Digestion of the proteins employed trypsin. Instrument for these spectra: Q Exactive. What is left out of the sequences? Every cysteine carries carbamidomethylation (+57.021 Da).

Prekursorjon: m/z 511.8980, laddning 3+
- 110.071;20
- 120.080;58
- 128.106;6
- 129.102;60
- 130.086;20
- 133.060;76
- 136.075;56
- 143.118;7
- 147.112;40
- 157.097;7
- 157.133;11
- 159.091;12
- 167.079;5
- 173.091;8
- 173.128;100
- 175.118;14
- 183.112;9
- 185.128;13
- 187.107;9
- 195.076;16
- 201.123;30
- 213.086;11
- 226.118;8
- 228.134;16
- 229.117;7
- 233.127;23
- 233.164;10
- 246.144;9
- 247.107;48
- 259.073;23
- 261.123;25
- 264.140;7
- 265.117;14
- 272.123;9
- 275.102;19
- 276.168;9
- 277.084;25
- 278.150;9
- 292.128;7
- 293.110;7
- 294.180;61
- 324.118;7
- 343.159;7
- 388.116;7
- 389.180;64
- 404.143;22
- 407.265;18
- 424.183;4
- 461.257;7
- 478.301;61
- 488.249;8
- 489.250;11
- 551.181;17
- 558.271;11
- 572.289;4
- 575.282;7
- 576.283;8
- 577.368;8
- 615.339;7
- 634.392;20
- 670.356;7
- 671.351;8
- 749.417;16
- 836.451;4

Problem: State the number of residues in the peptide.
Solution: 13 amino acid residues.

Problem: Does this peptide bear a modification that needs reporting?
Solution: Yes, the peptide bears oxidation on M4.

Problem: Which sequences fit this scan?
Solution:
1. EYEM(ox)ESDGVALFK (prob. 99%)

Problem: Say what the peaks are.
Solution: 120.080 is immonium F, 129.102 is y1-H2O, 130.086 is y1-NH3, 136.075 is immonium Y, 147.112 is y1, 228.134 is internal-GVA, 265.117 is a2, 272.123 is internal-DGV, 275.102 is b2-H2O, 276.168 is y2-H2O, 293.110 is b2, 294.180 is y2, 343.159 is internal-DGVA, 404.143 is b3-H2O, 407.265 is y3, 478.301 is y4, 551.181 is b4-H2O, 577.368 is y5, 634.392 is y6, 749.417 is y7, 836.451 is y8

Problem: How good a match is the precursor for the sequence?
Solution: +1.1 ppm, based on a calculated m/z of 511.8974.

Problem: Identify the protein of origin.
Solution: Protein disulfide-isomerase (MEDL_49254, A0A8S3TYR7), residues 191 to 203.

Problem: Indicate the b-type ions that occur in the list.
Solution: b2.